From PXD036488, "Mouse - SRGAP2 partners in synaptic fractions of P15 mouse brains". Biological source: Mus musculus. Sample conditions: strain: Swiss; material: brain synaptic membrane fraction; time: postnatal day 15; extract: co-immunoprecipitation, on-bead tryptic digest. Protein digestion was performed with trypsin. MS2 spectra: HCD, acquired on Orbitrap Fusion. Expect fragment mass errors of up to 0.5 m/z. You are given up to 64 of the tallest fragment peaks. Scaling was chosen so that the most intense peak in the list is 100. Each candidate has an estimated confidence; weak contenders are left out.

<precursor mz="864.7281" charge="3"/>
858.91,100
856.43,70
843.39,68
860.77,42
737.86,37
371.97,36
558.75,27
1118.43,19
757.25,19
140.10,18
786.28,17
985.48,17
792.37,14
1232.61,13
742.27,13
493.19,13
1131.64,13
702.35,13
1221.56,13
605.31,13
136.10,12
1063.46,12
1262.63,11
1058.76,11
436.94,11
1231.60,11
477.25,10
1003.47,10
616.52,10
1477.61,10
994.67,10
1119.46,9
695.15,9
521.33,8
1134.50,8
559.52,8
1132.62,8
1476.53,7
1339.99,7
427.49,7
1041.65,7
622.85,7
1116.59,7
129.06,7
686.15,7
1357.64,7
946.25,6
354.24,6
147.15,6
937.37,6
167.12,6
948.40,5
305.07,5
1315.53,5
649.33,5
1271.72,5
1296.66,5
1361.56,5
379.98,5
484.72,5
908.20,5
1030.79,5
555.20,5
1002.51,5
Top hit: RTQSNDTSLDSGVDMNEHQSSRK
Confidence in the match: firm, 99%
Mods: none
Calculated mass: 2591.1630 Da
Mass error: -0.2 ppm
Matched intensity: 45%
Bond coverage: 9 of 22
Precursor neutral mass: 2591.162 Da
Residues whose order the peaks leave open: R1-D6, T7-D10, S11-G12, M15-E17, S20-R22
Fragment ions: 147.15: y(1)+, 371.97: y(6)++, 477.25: y(4)+, 493.19: y(8)++ or b(9)-H2O++, 558.75: y(9)++, 605.31: y(5)+, 616.52: y(10)++, 622.85: b(12)-H2O++, 702.35: b(6)+, 737.86: y(13)++, 742.27: y(6)+, 786.28: b(7)-NH3+ or y(14)-H2O++, 858.91: parent-H2O+++, 946.25: y(17)++, 994.67: b(18)++ or y(18)-H2O++, 1003.47: b(9)+ or y(18)++, 1058.76: b(19)++, 1116.59: y(9)+, 1118.43: b(10)+, 1119.46: b(10)+ isotope, 1231.60: y(10)+, 1262.63: b(12)+, 1361.56: b(13)+, 1476.53: b(14)+